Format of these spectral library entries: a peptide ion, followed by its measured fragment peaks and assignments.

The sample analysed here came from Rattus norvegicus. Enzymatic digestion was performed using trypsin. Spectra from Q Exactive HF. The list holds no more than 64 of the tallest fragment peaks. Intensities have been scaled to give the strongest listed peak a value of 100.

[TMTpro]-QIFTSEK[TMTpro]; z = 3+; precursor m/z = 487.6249
110.071 95
120.081 100 imm(F)
136.076 15
158.092 5
171.076 5
175.119 15
189.087 5
230.170 11
233.180 4
251.103 4
289.162 5
322.241 4
323.225 20
388.289 10
405.278 6 a1
418.298 4
420.241 23
424.288 4
425.215 7
432.270 3
433.273 64 b1
440.283 15
442.273 5
451.320 54 y1
452.283 26
506.242 4
518.362 9 a2
522.267 22
523.270 38
539.314 4
546.357 58 b2
562.352 5 y2-H2O
567.310 34
571.356 6
580.363 19 y2
599.351 11
600.354 19
609.421 20
660.329 7
667.395 19 y3
680.393 7
693.425 13 b3
712.436 4
713.439 13
747.361 12
747.417 4
768.443 13 y4
776.463 3 b4-H2O
782.459 9
794.474 4 b4
799.468 4
800.471 14
860.445 6
884.428 3
982.527 5
1007.519 7
1011.487 4
1039.549 15
1107.518 4
1113.535 10
1150.581 4
1167.609 6
1268.655 14
1430.882 5
Confidence in the match: 0.99